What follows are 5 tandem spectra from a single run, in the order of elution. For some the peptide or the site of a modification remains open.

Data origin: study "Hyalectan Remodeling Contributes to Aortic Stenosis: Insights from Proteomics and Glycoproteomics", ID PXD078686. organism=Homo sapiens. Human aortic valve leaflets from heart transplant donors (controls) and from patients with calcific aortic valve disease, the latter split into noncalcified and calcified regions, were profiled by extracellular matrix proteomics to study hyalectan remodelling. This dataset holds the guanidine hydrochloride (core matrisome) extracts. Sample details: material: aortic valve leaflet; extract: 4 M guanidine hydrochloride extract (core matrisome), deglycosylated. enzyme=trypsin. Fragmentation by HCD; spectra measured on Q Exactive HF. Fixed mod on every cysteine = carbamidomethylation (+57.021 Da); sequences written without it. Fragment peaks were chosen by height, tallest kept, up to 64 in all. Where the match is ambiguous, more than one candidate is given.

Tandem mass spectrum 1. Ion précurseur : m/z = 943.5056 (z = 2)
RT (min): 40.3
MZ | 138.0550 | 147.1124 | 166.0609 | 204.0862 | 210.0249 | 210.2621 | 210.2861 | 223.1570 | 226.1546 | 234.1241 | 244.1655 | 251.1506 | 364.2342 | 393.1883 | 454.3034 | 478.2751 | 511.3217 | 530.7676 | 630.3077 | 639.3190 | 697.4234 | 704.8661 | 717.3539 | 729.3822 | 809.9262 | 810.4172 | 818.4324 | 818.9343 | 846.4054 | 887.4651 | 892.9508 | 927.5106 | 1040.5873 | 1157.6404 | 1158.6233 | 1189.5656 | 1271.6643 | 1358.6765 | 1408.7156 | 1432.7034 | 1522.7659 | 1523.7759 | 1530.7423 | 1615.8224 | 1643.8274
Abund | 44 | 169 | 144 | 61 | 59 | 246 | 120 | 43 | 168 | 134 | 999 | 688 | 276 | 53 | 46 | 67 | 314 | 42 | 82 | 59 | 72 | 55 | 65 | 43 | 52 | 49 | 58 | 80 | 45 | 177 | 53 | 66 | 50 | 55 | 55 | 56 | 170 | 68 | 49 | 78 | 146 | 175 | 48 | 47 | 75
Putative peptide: LHINHNN[+0.9840]LTESVGPLPK picked at isotope +2 (confidence 75%); LHINHNNLTESVGPLPK picked at isotope +3 (confidence 10%); LHINHN[+0.9840]NLTESVGPLPK picked at isotope +2 (confidence 5%)
Either deamidation, or the instrument picked a heavier isotope.
Taxon: Homo sapiens
Annotation (best match): 147.1124 = y1, 223.1570 = a2, 226.1546 = y2-18, 244.1655 = y2, 251.1506 = b2, 364.2342 = b3, 454.3034 = y4, 478.2751 = b4, 511.3217 = y5, 697.4234 = y7, 729.3822 = b6, 927.5106 = y9, 1040.5873 = y10, 1615.8224 = y15-18

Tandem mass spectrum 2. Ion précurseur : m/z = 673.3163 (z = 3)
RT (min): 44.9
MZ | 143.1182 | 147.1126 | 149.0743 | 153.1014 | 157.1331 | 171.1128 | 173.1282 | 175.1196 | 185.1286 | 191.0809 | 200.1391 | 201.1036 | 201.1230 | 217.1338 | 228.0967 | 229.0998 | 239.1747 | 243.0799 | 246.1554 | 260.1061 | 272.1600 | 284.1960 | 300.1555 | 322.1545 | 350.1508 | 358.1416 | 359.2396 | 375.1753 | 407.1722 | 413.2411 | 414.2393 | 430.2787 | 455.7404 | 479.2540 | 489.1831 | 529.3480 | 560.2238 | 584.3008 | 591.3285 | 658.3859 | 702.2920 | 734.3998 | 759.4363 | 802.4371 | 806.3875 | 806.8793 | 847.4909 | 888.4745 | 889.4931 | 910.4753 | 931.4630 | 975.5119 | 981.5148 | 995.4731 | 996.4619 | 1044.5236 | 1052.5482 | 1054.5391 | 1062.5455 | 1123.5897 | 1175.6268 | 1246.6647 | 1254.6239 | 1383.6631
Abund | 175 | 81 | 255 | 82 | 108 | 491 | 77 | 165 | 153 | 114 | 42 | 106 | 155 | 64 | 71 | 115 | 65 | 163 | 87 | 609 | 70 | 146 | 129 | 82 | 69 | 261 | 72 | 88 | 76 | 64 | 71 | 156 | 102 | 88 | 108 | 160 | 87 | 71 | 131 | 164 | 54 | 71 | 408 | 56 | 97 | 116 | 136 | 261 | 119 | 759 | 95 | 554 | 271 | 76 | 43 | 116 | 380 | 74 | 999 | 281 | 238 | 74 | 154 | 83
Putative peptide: MQFPMEMAAAP[+15.9949]GRP[+15.9949]GPP[+15.9949]GK (confidence 70%)
Annotation: 147.1126 = y1, 243.0799 = b2-17, 260.1061 = b2, 300.1555 = y3-17, 358.1416 = int PME, 407.1722 = b3, 414.2393 = y4, 455.7404 = y9^2, 489.1831 = int PMEM, 560.2238 = int PMEMA, 584.3008 = y6, 806.3875 = y16^2, 910.4753 = y9, 981.5148 = y10, 1052.5482 = y11, 1123.5897 = y12, 1254.6239 = y13, 1383.6631 = y14

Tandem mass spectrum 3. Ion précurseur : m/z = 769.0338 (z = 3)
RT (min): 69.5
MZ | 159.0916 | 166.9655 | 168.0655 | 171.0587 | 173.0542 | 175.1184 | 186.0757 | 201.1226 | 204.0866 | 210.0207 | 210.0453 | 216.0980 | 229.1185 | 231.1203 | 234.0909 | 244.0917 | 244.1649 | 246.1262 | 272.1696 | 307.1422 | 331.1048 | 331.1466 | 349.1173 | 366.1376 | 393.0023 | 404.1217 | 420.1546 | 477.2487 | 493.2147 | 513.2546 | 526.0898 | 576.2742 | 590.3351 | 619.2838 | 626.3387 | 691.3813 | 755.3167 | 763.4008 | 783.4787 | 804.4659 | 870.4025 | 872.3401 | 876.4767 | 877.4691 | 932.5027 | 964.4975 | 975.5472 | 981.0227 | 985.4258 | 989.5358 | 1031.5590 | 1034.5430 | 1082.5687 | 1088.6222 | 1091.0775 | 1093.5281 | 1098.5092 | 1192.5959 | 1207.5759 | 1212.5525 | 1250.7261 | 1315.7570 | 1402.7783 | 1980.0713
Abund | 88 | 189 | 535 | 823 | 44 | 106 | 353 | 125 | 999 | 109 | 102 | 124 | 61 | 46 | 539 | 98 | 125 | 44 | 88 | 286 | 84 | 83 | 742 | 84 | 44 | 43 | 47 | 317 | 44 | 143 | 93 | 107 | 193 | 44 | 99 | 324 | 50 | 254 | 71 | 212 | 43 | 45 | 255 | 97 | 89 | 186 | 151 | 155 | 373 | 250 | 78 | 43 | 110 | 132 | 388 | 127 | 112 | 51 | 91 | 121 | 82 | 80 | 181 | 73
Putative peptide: LN[+0.9840]LTHCQDINECLTLGLCK picked at isotope +2 (confidence 90%)
Taxon: Homo sapiens
Residues whose order the peaks leave open: L1-N2, L3-I9, G16-L17, C18-K19
Annotation: 201.1226 = a2, 229.1185 = b2, 307.1422 = y2, 477.2487 = y4, 590.3351 = y5, 691.3813 = y6, 804.4659 = y7, 964.4975 = y8, 1093.5281 = y9, 1207.5759 = y10

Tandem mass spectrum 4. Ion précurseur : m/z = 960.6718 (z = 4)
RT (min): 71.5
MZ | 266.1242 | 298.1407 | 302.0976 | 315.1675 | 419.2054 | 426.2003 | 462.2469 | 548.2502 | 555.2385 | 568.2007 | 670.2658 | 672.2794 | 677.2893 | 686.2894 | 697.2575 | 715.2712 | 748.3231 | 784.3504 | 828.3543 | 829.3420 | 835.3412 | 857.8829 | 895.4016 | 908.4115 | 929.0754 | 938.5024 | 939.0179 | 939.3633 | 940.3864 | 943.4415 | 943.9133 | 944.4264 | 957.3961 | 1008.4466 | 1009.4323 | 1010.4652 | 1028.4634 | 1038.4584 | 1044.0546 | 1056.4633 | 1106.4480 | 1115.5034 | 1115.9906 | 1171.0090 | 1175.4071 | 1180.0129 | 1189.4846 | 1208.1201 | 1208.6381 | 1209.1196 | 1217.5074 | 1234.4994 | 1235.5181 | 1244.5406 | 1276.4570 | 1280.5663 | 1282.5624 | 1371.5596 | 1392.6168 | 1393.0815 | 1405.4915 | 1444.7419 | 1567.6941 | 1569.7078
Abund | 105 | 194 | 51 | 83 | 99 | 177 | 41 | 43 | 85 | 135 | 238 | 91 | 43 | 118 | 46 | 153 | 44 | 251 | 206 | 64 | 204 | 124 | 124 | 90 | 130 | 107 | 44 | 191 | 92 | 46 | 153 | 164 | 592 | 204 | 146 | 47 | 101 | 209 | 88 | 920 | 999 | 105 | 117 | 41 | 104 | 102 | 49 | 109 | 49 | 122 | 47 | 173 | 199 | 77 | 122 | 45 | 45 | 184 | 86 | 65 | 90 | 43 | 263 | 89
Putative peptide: EGDHEFLEVPEAQEDVEATFPVHQPGN[+0.9840]YSCSYR picked at isotope +2 (confidence 55%); EGDHEFLEVPEAQEDVEATFPVHQPGNYSCSYR picked at isotope +3 (confidence 15%); EGDHEFLEVPEAQEDVEATFPVHQ[+0.9840]PGNYSCSYR picked at isotope +2 (confidence 10%); EGDHEFLEVPEAQ[+0.9840]EDVEATFPVHQPGNYSCSYR picked at isotope +2 (confidence 10%)
Either deamidation, or the instrument picked a heavier isotope.
Taxon: Homo sapiens
Annotation (best match): 298.1407 = int PEA, 302.0976 = b3, 426.2003 = int PEAQ, 462.2469 = int PVHQ, 555.2385 = int PEAQE, 568.2007 = b5, 670.2658 = int PEAQED, 672.2794 = y5, 697.2575 = b6-18, 715.2712 = b6, 828.3543 = b7, 835.3412 = y6, 944.4264 = b25^3, 957.3961 = b8, 1028.4634 = a9, 1038.4584 = b9-18, 1056.4633 = b9, 1282.5624 = b11

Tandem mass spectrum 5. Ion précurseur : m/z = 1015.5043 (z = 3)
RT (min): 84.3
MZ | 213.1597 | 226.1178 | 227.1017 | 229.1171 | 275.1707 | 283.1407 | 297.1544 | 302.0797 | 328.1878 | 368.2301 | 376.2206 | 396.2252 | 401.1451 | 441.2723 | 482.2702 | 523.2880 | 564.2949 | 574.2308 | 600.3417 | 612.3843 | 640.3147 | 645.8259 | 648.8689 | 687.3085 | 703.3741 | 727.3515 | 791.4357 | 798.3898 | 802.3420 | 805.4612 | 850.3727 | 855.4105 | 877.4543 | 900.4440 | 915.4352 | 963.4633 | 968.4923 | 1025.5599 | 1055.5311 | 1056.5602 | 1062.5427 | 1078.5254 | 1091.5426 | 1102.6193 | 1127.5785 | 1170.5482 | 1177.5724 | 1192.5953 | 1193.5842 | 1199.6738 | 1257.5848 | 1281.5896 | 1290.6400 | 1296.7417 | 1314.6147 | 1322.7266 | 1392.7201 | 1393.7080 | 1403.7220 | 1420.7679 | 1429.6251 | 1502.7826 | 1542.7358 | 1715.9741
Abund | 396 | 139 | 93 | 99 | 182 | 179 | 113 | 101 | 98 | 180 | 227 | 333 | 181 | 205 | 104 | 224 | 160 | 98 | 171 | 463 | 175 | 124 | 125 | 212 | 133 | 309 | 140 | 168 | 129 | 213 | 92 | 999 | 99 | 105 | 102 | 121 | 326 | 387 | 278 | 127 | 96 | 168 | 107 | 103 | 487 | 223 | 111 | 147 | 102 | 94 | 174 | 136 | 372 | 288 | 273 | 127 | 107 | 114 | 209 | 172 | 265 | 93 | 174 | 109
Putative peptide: IVLDPSGSMNIYLVLDGSDSIGASN[+0.9840]FTGAK picked at isotope +2 (confidence 75%); IVLDPSGSMNIYLVLDGSDSIGASNFTGAK picked at isotope +3 (confidence 15%)
Either deamidation, or the instrument picked a heavier isotope.
Taxon: Homo sapiens
Annotation (best match): 213.1597 = b2, 275.1707 = y3, 328.1878 = int VLD, 376.2206 = y4, 441.2723 = b4, 523.2880 = y5, 574.2308 = int PSGSMN, 900.4440 = b9, 1127.5785 = b11, 1290.6400 = b12, 1403.7220 = b13, 1502.7826 = b14